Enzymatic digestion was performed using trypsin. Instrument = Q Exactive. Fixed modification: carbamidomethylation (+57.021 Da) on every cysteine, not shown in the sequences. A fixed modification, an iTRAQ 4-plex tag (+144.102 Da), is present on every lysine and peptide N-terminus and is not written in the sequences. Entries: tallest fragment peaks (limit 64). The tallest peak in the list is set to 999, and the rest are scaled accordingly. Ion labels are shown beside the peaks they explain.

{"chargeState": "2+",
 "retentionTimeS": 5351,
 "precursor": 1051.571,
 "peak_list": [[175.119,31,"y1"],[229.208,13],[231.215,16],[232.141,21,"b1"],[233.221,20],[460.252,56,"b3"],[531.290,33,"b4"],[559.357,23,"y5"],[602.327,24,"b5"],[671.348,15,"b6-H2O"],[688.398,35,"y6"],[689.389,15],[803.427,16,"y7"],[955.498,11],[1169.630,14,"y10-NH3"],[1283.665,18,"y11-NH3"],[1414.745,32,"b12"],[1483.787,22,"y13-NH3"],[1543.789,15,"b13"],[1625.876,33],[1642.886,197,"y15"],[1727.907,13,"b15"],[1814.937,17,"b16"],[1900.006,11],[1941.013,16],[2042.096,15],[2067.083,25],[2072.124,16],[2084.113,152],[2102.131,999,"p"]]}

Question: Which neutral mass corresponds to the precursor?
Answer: A neutral mass of 2101.127 Da follows from (m/z − 1.00728) × 2.

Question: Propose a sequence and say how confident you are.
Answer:
- SIDAASLNNLRDELASIR (confidence 0.99)

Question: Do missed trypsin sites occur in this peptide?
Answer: 1 missed, following R11.